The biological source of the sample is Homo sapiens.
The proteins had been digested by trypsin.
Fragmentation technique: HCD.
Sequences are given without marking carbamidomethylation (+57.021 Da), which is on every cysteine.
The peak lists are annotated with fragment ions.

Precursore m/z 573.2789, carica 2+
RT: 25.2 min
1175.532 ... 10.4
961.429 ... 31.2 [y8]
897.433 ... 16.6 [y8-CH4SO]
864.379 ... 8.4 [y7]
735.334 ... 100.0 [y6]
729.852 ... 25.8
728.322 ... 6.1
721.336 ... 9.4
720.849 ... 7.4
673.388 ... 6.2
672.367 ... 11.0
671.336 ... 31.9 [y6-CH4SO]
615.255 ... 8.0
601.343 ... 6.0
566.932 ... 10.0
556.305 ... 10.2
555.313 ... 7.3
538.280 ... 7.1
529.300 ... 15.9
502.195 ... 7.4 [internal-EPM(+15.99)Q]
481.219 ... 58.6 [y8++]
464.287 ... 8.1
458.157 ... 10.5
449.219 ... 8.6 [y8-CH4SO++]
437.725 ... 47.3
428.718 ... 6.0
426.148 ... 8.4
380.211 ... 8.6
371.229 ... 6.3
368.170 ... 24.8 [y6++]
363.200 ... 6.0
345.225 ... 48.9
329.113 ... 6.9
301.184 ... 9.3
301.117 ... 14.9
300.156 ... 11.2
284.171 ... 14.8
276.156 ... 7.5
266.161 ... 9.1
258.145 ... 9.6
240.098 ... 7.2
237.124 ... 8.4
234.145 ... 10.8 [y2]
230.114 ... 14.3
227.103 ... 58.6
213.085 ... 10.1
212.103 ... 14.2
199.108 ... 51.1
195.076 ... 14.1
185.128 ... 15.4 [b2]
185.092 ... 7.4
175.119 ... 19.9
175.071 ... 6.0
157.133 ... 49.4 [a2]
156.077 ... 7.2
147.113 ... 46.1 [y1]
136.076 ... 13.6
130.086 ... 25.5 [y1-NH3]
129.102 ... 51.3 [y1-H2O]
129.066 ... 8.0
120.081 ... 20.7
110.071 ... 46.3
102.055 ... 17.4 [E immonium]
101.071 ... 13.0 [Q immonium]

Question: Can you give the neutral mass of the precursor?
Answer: 1144.543 Da, found by subtracting 1.00728 from the m/z and multiplying the difference by 2.

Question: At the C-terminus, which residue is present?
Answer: The residue is lysine (K).

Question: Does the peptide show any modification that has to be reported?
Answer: Yes, the peptide has oxidation on M6.

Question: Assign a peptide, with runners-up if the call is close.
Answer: ALPEPM(+15.99)QESK (95%)

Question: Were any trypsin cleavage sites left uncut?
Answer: No missed cleavages.

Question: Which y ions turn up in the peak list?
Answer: y1, y2, y6, y7 and y8.

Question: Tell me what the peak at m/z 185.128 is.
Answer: mz=185.128; ion=b2; description=the first 2 residues (AL), charge 1+

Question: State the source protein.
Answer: Chromogranin-A (CHGA, P10645), residues 153 to 162.